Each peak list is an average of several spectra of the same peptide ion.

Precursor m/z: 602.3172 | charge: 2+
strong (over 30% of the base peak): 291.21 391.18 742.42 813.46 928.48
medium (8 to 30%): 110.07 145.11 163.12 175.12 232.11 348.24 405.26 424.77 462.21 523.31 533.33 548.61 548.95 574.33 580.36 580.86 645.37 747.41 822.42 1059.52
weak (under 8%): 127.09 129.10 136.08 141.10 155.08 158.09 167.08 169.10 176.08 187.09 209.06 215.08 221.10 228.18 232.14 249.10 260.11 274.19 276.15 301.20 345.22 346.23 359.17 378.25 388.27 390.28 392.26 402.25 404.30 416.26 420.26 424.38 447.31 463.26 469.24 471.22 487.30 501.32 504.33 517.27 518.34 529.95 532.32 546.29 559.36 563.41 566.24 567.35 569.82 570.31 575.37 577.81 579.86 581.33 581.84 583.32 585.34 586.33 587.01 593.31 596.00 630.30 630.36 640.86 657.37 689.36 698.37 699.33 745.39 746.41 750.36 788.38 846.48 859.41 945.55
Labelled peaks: y1 +R (175.12) | y2 +V (274.19) | y3 +A (345.22) | y4 +A (416.26) | y5 +A (487.30) | y6 +S (574.33) | y7 +A (645.37) | y8 +P (742.42) | y9 +A (813.46) | y10 +D (928.48) | b1 +[iTRAQ4plex]-M (276.15) | b2 +D (391.18) | b3 +A (462.21) | b5 +PA (630.30) | b7 +SA (788.38) | b8 +A (859.41) | y1-NH3 (158.09) | b6-H2O (699.33) | prec-H2O(2+) (593.31) | int PASAAA (469.24) | cleaved tag (145.11)
Peptide candidates:
  [iTRAQ4plex]-MDAPASAAAVR [99%]
Mods: an iTRAQ 4-plex tag on the N-terminus
Elemental formula: C47[13C]3H86N15[15N]O16S
Calculated monoisotopic mass: 1202.6199 Da
Share of listed intensity explained: 41%
Cleavages seen: 10 of 10

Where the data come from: Taxon: Plasmodium falciparum. Fragmentation mode: HCD.